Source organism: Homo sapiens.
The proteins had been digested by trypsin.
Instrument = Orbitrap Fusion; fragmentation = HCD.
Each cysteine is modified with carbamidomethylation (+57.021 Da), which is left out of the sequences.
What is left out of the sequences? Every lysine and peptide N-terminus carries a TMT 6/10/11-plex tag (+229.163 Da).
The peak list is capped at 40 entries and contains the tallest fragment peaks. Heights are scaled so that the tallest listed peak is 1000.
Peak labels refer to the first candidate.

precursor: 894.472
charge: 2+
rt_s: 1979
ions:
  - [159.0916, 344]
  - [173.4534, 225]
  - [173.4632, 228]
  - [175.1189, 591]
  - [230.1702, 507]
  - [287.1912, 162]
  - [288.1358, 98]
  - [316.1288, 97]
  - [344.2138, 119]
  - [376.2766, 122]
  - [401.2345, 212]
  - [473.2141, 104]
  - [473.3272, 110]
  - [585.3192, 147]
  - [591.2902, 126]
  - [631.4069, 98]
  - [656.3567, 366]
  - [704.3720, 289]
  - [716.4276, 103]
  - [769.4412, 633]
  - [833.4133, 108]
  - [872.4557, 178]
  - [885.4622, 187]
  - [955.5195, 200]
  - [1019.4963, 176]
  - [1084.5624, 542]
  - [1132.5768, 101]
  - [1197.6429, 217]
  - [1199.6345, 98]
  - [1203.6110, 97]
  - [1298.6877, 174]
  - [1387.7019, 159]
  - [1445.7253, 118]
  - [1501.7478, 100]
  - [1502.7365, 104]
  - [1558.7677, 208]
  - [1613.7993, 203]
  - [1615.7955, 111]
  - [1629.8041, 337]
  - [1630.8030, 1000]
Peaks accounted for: 175.1189 [y1 +R], 591.2902 [y4 +TWE], 704.3720 [y5 +I], 833.4133 [y6 +E], 1019.4963 [y7 +W], 1132.5768 [y8 +L], 1203.6110 [y9 +A], 1387.7019 [y11 +PS], 1501.7478 [y13 +GG], 287.1912 [b1 +G], 344.2138 [b2 +G], 401.2345 [b3 +G], 585.3192 [b5 +PS], 656.3567 [b6 +A], 769.4412 [b7 +L], 955.5195 [b8 +W], 1084.5624 [b9 +E], 1197.6429 [b10 +I], 1298.6877 [b11 +T], 473.2141 [y3-NH3], 885.4622 [precursor-H2O++], 288.1358 [int. TW], 316.1288 [int. WE], 159.0916 [imm W], 230.1702 [tag ion]
Rank 1: GGGPSALWEITWER
Confidence: confident, 99%
Modified residues: only the fixed ones
Elemental formula: C79[13C]4H123N20[15N]O23
Matched intensity: 64%
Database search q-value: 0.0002
From protein: Golgi-specific brefeldin A-resistance guanine nucleotide exchange factor 1 (GBF1, Q92538)
Protein positions: 1692-1705
Species: Homo sapiens
Precursor neutral mass: 1786.929 Da
Residues the ladder does not order: P4-S5, W12-E13